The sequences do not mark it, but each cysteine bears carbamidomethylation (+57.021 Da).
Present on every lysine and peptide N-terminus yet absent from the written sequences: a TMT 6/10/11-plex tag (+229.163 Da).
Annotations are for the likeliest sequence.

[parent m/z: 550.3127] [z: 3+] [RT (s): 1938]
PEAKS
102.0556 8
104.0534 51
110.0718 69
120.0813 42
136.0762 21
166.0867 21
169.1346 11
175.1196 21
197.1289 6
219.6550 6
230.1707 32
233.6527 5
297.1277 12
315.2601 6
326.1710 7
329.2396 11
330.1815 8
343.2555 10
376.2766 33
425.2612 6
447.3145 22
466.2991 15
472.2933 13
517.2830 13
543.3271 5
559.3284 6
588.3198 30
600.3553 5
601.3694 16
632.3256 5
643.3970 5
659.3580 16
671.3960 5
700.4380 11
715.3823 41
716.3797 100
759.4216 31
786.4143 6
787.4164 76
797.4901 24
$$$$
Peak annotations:
m/z 175.12: y(1)+ +R
m/z 601.37: y(5)+
m/z 700.44: y(6)+ +V
m/z 797.49: y(7)+ +P
m/z 343.26: b(1)+ +L
m/z 472.29: b(2)+ +E
m/z 600.36: b(4)+ +AG
m/z 715.38: b(5)+ +D
m/z 315.26: a(1)+
m/z 326.17: internal PVE
m/z 102.06: imm. E
m/z 110.07: imm. H
m/z 230.17: intact tag
Shortlist:
* LEAGDHPVELLAR | 99%
Mods: only the fixed ones | Chemical formula: C70[13C]4H122N19[15N]O22 | Calculated mass: 1647.9147 Da | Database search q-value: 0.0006 | Source protein: SPARC (SPARC, P09486) | Protein's organism: Homo sapiens | Precursor neutral mass: 1647.916 Da | Order not fixed by the main ion series: A3-G4, E9-A12

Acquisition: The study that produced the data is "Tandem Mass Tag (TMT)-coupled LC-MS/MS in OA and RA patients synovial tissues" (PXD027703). The sample was obtained from Homo sapiens. Conditions of this sample: run type: fraction series; material: synovial tissue; mixed groups: rheumatoid arthritis pools and osteoarthritis pools; extract: high pH reversed-phase peptide fraction. Digestion enzyme: trypsin. The spectra come from Q Exactive, and fragmentation was by HCD.